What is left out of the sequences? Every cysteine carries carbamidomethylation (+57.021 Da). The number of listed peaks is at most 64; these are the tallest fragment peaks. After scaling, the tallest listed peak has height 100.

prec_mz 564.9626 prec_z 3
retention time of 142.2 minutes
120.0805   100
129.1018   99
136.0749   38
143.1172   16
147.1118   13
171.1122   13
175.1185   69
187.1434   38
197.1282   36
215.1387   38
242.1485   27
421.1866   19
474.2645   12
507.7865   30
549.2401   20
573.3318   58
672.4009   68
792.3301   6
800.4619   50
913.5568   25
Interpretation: KLLAGLGFTNEQMDR (90%)
Modifications: none
Theoretical neutral mass: 1691.8665 Da
Cleavages seen: 4 of 14
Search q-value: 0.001
Taxon: Pseudomonas putida
Peak annotations: 120.0805 [imm. F]; 175.1185 [y1]; 242.1485 [internal LAG]; 421.1866 [y3]; 549.2401 [y4]; 792.3301 [y6]
Likely co-fragmented peptide: LTLQVVEAVR, 2+, precursor 564.34. Ions: 215.1387 [b2]; 474.2645 [y4]; 573.3318 [y5]; 672.4009 [y6]; 800.4619 [y7]

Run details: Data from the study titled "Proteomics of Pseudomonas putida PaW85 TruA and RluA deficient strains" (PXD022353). Organism: Pseudomonas putida KT2440. The protease used was trypsin. Instrument = LTQ Orbitrap XL.